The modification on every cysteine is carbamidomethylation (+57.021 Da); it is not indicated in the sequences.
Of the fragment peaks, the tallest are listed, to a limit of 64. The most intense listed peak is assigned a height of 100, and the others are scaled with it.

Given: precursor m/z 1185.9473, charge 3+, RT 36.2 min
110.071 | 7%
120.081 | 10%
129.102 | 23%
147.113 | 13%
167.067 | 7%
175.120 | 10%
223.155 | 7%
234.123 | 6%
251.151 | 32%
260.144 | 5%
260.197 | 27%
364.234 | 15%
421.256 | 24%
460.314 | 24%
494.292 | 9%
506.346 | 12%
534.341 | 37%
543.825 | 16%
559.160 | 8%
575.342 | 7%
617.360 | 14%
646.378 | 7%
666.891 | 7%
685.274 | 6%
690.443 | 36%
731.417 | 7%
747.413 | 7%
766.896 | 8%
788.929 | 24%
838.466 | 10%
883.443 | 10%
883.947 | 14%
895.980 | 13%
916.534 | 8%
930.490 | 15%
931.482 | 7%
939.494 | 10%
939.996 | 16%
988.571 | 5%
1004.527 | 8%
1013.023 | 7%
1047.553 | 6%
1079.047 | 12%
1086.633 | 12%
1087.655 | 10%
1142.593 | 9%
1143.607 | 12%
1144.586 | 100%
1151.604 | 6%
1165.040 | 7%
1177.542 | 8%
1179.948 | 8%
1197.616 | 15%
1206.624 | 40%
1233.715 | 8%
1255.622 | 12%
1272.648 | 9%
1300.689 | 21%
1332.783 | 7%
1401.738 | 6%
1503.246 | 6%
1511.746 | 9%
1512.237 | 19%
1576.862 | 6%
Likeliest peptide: RLHLGIPEAVFVEDVDSFMKQPGNETADTVLK
How sure: 99%
Modifications: none
Calculated mass: 3554.8079 Da
Precursor mass error: +3.4 ppm
Share of listed intensity explained: 73%
Species: Homo sapiens
Annotation: y1 at 147.113 | y2 at 260.197 | y4 at 460.314 | y5 at 575.342 | y6 at 646.378 | y11 at 1144.586 | y12 at 1272.648 | y16²⁺ at 883.443 | b6 at 690.443 | b8 at 916.534 | b9²⁺ at 494.292 | b10 at 1086.633 | b10²⁺ at 543.825 | b11 at 1233.715 | b11²⁺ at 617.360 | b12 at 1332.783 | b12²⁺ at 666.891 | b13²⁺ at 731.417 | b14 at 1576.862 | b14²⁺ at 788.929 | b15²⁺ at 838.466 | b16²⁺ at 895.980 | b17²⁺ at 939.494 | b18²⁺ at 1013.023 | b20²⁺ at 1142.593 | b21²⁺ at 1206.624 | y1-H2O at 129.102 | y12-NH3 at 1255.622 | b17-H2O²⁺ at 930.490 | b21-H2O²⁺ at 1197.616 | prec-H2O³⁺ at 1179.948 | internal LH-CO at 223.155 | internal LH at 251.151 | internal MK at 260.144 | internal LHL at 364.234 | internal LHLG at 421.256 | imm(H) at 110.071 | imm(F) at 120.081 | y16²⁺ isotope at 883.947 | b17²⁺ isotope at 939.996

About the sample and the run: The sample derives from Homo sapiens. The sample: clinical group: histologically normal; time: fetal; material: ovary; extract: basic reversed-phase peptide fractionation; method: basic reversed-phase fractionation, LTQ Orbitrap Velos; fraction: 14. The digesting enzyme was trypsin. Fragmentation by HCD.